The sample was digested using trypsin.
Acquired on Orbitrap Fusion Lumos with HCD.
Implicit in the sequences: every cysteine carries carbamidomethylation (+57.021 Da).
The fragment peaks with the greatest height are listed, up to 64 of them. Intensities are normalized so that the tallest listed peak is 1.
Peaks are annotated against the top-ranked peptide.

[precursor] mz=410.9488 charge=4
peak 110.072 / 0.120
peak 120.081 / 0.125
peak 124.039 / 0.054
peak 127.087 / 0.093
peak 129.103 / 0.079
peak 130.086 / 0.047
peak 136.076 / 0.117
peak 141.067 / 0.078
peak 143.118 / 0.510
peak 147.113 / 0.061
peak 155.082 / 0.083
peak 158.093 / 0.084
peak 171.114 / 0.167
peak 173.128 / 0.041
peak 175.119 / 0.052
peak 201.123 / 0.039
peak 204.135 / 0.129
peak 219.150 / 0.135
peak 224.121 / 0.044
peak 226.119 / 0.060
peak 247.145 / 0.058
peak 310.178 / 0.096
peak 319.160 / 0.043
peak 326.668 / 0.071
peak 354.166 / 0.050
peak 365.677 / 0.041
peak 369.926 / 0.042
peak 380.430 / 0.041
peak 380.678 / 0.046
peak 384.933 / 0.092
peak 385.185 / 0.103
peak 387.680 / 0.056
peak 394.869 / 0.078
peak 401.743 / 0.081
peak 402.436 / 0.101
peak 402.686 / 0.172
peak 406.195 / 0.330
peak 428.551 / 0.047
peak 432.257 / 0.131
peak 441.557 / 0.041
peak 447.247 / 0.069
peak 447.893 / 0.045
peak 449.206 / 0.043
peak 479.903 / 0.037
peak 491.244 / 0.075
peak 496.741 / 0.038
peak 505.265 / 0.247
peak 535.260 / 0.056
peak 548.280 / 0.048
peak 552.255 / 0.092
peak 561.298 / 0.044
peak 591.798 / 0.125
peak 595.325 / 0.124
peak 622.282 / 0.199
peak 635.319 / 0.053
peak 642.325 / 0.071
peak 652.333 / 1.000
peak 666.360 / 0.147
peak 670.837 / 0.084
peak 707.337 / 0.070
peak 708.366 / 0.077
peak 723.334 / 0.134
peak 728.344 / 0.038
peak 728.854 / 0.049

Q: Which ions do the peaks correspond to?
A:
110.072 imm H
129.103 y1-H2O
130.086 y1-NH3
136.076 imm Y
147.113 y1
158.093 a2
224.121 y3++
310.178 y2
394.869 y9+++
428.551 y10+++
535.260 y8++
548.280 y4
591.798 y9++
635.319 y5
642.325 y10++
670.837 y11++
728.344 y12++

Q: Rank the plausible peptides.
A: NADGTIRYDSTHYK
Probability: 0.99
Further peaks fit a co-eluting peptide: AVFVSDGK [z=2] - b2 171.114, y2 204.135, y3 319.160, y4 406.195, y5 505.265, y6 652.333